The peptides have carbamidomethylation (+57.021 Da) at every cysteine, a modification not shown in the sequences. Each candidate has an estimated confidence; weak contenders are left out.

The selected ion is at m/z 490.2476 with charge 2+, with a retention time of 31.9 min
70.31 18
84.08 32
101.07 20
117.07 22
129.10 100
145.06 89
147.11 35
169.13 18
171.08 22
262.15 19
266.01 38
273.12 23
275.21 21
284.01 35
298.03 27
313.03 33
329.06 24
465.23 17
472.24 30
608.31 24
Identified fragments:
129.10 → y_1-H2O
145.06 → b_2
147.11 → y_1
84.08 → Imm-K-NH3
608.31 → y_5
273.12 → b_4
117.07 → a_2
275.21 → y_2
Match: SGAGVM[Oxidation]DAKK
How sure: very high
Not ruled out: n/a
Modified residues: oxidation on M6
Elemental formula: C39H70N12O15S
Theoretical neutral mass: 978.4804 Da
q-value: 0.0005
Taxon: Streptococcus pneumoniae
Measured neutral mass: 978.481 Da
Order not fixed by the main ion series: S1-G2, A3-G4, M6-A8

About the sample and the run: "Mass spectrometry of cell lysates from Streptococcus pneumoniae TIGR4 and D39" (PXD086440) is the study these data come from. The study's record names Streptococcus pneumoniae TIGR4 and Streptococcus pneumoniae D39. The peptides come from proteins digested with trypsin. Mass spectrometer used: Q Exactive HF.